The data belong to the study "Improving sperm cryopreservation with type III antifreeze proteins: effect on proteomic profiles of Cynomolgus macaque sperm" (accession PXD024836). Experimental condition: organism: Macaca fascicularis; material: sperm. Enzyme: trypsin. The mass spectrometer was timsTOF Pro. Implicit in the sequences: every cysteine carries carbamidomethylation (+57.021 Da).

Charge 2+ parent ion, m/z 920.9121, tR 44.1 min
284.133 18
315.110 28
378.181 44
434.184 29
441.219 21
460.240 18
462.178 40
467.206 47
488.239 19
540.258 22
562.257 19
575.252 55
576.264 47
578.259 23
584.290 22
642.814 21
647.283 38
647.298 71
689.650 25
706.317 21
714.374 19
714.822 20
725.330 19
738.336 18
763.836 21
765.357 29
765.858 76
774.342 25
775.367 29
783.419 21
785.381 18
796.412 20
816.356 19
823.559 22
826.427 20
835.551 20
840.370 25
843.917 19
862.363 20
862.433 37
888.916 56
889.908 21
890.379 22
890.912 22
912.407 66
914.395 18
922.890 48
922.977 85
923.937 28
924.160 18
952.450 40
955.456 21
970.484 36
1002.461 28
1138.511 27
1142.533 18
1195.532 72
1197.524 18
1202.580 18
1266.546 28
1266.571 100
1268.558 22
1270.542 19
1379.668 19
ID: PGCFIAGADINM(ox)LSACK (confidence 99%)
PTMs: oxidation on M12; Chemical formula: C77H125N21O25S3; Mass error: -12.0 ppm; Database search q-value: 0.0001
Peaks accounted for:
| m/z | ion |
|---|---|
| 1266.571 | y12 |
| 1195.532 | y11 |
| 912.407 | parent-NH3++ |
| 888.916 | parent-CH4SO++ |
| 575.252 | b5 |
| 378.181 | y3 |
| 952.450 | y8 |
| 462.178 | b4 |
| 434.184 | a4 |
| 775.367 | y7-CH4SO |
| 315.110 | b3 |
| 1002.461 | b10 |
| 1138.511 | y10 |
| 774.342 | b8 |
| 725.330 | y6 |
| 1379.668 | y13 |
| 1202.580 | y12-CH4SO |